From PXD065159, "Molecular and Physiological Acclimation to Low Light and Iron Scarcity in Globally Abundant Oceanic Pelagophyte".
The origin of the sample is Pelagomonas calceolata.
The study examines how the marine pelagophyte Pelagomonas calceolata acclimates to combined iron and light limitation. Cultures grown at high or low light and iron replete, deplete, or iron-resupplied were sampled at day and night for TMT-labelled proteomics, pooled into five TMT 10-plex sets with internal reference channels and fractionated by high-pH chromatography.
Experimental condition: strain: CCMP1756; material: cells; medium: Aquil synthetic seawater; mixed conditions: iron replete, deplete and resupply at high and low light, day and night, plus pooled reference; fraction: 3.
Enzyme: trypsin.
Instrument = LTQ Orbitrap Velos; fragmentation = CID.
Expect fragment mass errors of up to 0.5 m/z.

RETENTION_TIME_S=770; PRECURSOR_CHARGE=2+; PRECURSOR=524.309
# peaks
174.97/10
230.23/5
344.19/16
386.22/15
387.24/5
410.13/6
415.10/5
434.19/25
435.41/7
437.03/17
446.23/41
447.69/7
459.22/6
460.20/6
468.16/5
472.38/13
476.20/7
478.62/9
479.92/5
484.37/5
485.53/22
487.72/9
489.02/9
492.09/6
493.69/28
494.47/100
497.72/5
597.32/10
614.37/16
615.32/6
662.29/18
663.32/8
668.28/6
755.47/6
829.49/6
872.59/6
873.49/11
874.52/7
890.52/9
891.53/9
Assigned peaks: [(174.97, "y1 +R"), (434.19, "y4 +AST"), (662.29, "y6 +VE"), (386.22, "b1 +[+229.1629]-R"), (614.37, "b3 +VE"), (873.49, "b6 +AST"), (468.16, "b2-NH3"), (597.32, "b3-NH3"), (668.28, "b4-NH3"), (755.47, "b5-NH3"), (387.24, "b1 iso1"), (615.32, "b3 iso1"), (663.32, "y6 iso1"), (874.52, "b6 iso1")]
Matches: {"[+229.1629]-RVEASTR": "90%"}
Modified residues: a TMT 6/10/11-plex tag on the N-terminus | Formula: C40[13C]4H79N14[15N]O14 | Theoretical neutral mass: 1046.6035 Da | Intensity explained: 29% | Backbone bonds with an ion: 3 of 6 | Protein: Pyruvate kinase (PCAL00307_LOCUS4933, A0A7S4E471) | Residues: 383-389 | Order not shown by the fragments: V2-E3, A4-T6